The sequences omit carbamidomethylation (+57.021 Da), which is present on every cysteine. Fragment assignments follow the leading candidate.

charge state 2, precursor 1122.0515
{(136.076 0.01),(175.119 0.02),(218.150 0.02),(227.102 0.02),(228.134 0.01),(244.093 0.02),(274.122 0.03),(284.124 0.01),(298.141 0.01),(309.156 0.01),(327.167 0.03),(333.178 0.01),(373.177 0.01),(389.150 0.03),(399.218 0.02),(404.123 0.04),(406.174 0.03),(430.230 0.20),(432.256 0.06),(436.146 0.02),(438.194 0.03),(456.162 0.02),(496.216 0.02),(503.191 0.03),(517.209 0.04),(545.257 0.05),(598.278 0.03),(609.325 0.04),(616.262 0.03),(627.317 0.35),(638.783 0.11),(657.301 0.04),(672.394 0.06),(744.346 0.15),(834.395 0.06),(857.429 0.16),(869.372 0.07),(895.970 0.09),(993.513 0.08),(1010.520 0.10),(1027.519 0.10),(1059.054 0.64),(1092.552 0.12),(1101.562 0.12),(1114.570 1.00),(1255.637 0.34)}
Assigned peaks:
- y2 +AK, 218.150
- y3 +D, 333.178
- y4 +P, 430.230
- y5 +D, 545.257
- y7 +AQ, 744.346
- y8 +L, 857.429
- y12, 1255.637
- b2 +LC, 274.122
- b3 +D, 389.150
- b4 +Q, 517.209
- y10-17, 1010.520
- internal PDA, 284.124
- internal CDQ, 404.123
- internal CDQV, 503.191
What it could be:
1. LCDQVSDAVLDAVLAQDPDAK	99%
Calculated monoisotopic mass: 2242.0787 Da
Protein: S-adenosylmethionine synthase (PPAR00522_LOCUS7771, A0A7S0YBR9)
Precursor neutral mass: 2242.088 Da
Residues the ladder does not order: L1-C2, V5-V9, L10-V13, A15-Q16, A20-K21

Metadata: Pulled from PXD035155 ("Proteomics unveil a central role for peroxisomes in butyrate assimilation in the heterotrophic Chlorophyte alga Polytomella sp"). The sample was sourced from Polytomella sp. SAG 198.80. Protease: trypsin. Mass spectrometer used: Q Exactive HF.